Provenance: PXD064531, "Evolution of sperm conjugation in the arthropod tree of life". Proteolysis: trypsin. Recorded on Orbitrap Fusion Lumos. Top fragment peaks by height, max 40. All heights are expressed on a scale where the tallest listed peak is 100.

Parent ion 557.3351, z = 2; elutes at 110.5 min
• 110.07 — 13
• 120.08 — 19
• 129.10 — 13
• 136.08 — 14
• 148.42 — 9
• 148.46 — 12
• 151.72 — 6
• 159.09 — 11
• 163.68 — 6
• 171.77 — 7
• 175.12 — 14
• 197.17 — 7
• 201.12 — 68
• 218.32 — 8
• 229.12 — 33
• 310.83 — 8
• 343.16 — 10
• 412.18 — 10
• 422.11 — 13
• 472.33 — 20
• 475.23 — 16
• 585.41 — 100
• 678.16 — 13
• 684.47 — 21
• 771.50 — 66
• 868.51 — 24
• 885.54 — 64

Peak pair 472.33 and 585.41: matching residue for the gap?
For a gap of 113.08, the match is leucine or isoleucine (L/I), with residue mass 113.08.

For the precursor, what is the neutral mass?
It comes to 1112.656 Da, via (m/z − 1.00728) × 2.

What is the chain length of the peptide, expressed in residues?
Peptide length = 10 residues.

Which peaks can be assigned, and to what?
175.12: y1
472.33: y4
585.41: y5
684.47: y6
771.50: y7
885.54: y8
229.12: b2
343.16: b3
868.51: y8-NH3
412.18: b4-H2O
201.12: a2

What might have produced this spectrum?
DLNSVLALIR (0.99)

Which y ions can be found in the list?
y1, y4, y5, y6, y7 and y8.

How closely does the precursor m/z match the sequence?
theoretical_mz=557.3350; error=+0.3 ppm.

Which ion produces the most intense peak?
The peak at m/z 585.41 comes from y5, that is, the last 5 residues (LALIR), charge 1+.